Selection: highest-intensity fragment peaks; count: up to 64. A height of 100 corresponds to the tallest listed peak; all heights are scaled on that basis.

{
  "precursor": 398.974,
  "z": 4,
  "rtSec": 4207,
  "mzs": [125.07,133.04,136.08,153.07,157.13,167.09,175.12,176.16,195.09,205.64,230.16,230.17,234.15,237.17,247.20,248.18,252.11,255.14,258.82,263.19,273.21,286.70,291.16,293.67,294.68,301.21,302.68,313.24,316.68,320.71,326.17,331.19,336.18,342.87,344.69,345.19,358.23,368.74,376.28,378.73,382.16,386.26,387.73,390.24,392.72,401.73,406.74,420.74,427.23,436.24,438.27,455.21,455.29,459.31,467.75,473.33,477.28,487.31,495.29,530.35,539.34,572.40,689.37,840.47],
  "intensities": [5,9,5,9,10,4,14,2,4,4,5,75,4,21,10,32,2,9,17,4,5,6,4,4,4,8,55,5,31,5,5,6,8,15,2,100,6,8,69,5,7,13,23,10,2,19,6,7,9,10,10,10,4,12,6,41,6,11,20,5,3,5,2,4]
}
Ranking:
1. (tmt)-AHGHGIC(cam)TGPK(tmt)	low, 50%
2. (tmt)-AHGHGLC(cam)TGPK(tmt)	low, 50%
Precursor neutral mass: 1591.867 Da
Fragment ions under the best match:
133.04 → imm(C(cam))
167.09 → int HG-CO
195.09 → int HG
230.17 → intact tag
237.17 → y2++
252.11 → int GHG
273.21 → a1
301.21 → b1
316.68 → b4++
336.18 → b5-H2O++
345.19 → b5++
376.28 → y1
392.72 → b6-H2O++
401.73 → b6++
438.27 → b2
473.33 → y2
477.28 → b3-H2O
495.29 → b3
530.35 → y3
689.37 → b5

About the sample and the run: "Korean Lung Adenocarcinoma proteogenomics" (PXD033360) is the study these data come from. The sample is from Homo sapiens. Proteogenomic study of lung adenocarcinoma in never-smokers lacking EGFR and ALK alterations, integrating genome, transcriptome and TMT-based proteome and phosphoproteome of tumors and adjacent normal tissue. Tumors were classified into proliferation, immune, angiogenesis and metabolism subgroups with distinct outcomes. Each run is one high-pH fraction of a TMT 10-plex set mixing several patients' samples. Sample details: material: lung tissue; clinical group: never-smoker lung adenocarcinoma without EGFR or ALK alteration; extract: tryptic peptides, high-pH reversed-phase fraction, global proteome; fraction: 1. The digesting enzyme was trypsin. The measurements used Q Exactive as the mass spectrometer and HCD for fragmentation.